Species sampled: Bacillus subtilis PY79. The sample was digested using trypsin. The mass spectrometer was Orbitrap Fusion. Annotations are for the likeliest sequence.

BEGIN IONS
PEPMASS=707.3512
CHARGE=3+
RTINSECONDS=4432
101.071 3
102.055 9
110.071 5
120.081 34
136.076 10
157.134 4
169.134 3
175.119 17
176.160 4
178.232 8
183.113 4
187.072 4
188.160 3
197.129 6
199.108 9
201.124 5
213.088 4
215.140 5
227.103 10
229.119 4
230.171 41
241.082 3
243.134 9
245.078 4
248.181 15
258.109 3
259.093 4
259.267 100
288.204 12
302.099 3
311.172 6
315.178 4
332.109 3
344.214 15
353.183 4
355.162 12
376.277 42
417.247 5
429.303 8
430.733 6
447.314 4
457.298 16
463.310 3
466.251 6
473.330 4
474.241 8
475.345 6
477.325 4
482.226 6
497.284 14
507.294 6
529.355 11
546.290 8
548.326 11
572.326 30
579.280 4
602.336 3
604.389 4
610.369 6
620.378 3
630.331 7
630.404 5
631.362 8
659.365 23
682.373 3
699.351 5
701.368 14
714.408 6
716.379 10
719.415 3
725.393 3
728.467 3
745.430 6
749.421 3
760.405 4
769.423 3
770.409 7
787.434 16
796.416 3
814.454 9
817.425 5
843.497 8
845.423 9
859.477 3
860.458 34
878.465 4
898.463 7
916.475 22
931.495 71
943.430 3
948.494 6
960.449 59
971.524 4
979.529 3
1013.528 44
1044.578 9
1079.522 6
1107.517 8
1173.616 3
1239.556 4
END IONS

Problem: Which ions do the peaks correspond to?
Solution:
imm(Q)	101.071
imm(E)	102.055
imm(F)	120.081
y1	175.119
intact tag	230.171
y2	288.204
internal GED	302.099
b1	344.214
internal PEQ	355.162
y3	417.247
a2	429.303
b2	457.298
y4	546.290
b3	572.326
b5-NH3	699.351
b5	716.379
y6-H2O	769.423
y6-NH3	770.409
y6	787.434
a6	817.425
b6	845.423
y7-H2O	898.463
y7	916.475
b7-NH3	943.430
b7	960.449
y8	1013.528
a8	1079.522
b8	1107.517

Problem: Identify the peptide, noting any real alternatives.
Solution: [TMT6plex]-NIN[Deamidated]SGEDFPEQLEELR 99%

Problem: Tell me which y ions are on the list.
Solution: y1, y2, y3, y4, y6, y7 and y8.

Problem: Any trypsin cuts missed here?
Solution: None.